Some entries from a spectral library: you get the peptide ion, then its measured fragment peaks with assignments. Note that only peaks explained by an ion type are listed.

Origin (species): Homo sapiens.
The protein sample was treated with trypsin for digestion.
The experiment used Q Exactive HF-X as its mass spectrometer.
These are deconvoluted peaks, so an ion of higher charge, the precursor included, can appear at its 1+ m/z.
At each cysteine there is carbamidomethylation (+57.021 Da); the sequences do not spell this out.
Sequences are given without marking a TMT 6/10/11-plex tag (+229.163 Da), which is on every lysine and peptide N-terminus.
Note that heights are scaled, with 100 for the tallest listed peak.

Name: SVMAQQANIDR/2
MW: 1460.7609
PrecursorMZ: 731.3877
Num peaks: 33
101.071 8 imm(Q)
112.087 6 imm(R-NH3)
158.093 8 y1-NH3
175.119 69 y1
186.088 3 internal-AN
200.103 8 internal-AQ
230.171 63 cleaved tag
257.125 3 internal-QQ
273.120 8 y2-NH3
289.208 10 a1
290.147 4 y2
317.203 28 b1
328.161 3 internal-AQQ
388.276 11 a2
416.272 21 b2
500.248 4 y4-NH3
517.274 2 y4
519.317 3 a3
547.312 27 b3
588.312 4 y5
618.350 25 b4
716.373 4 y6
718.414 4 a5
746.409 25 b5
844.430 4 y7
874.468 14 b6
915.467 9 y8
945.504 8 b7
1046.508 13 y9
1059.547 7 b8
1145.576 9 y10
1287.649 4 b10
1461.772 100 precursor
Confidence in the match: 99%

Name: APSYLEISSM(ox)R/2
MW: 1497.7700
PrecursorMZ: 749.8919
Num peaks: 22
102.055 5 imm(E)
112.087 4 imm(R-NH3)
136.076 7 imm(Y)
158.093 6 y1-NH3
175.119 21 y1
230.171 100 cleaved tag
273.213 43 a1
301.208 56 b1
432.221 3 y4-CH4SO
485.293 3 b3
545.306 13 y5-CH4SO
620.362 5 a4
648.357 14 b4
761.442 14 b5
787.432 3 y7-CH4SO
890.484 26 b6
950.497 4 y8-CH4SO
975.575 4 a7
1003.570 6 b7
1037.529 5 y9-CH4SO
1090.601 3 b8
1134.582 51 y10-CH4SO
Confidence in the match: 99%